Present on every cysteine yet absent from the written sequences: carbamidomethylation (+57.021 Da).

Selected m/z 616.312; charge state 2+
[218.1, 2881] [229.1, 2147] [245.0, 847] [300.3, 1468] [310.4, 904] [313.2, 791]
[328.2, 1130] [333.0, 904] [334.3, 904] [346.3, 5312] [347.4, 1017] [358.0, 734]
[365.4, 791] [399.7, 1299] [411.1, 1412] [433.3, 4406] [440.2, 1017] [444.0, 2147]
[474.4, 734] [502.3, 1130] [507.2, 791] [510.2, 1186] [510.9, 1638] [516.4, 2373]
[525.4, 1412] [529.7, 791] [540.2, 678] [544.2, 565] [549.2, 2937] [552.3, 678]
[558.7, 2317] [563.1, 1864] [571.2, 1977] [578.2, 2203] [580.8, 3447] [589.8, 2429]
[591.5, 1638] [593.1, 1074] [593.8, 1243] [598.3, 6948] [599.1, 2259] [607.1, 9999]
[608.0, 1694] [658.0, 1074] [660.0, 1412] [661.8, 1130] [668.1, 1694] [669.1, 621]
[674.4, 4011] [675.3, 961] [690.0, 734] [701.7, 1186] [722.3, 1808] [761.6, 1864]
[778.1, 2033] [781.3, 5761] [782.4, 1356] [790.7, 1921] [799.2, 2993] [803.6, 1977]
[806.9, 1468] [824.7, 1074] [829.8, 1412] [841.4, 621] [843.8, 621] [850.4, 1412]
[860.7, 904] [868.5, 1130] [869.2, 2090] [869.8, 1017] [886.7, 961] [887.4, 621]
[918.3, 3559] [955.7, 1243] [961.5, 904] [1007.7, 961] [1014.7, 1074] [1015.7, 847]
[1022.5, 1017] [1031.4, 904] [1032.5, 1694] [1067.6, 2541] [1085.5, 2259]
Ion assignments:
- 607.1: p-H2O(2+)
- 781.3: b7-H2O
- 346.3: y3
- 433.3: y4
- 674.4: y6
- 918.3: y8
- 218.1: y2
- 1067.6: b10-H2O
- 516.4: y9(2+)
- 1085.5: b10
- 803.6: y7
- 411.1: b4-H2O
- 328.2: y3-H2O
- 868.5: b8-H2O
- 1014.7: b9 or y9-NH3
- 675.3: y6+i
- 1031.4: y9
- 540.2: b5-H2O
Ranking:
1. EALDEQLSQAK - confident, 99%
PTMs: none | Chemical formula: C51H86N14O21 | Share of listed intensity explained: 36% | Backbone bonds with an ion: 8 of 10 | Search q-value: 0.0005 | Order taken from the database: E1-A2, Q6-L7

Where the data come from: The study's record names Mus musculus and Rattus norvegicus. Experimental condition: material: brain plasma membrane-enriched fraction; genotype: wild type; extract: solubilised in ComplexioLyte CL-91. The proteins had been digested by trypsin. The fragment scans are low resolution (about ±0.5 m/z).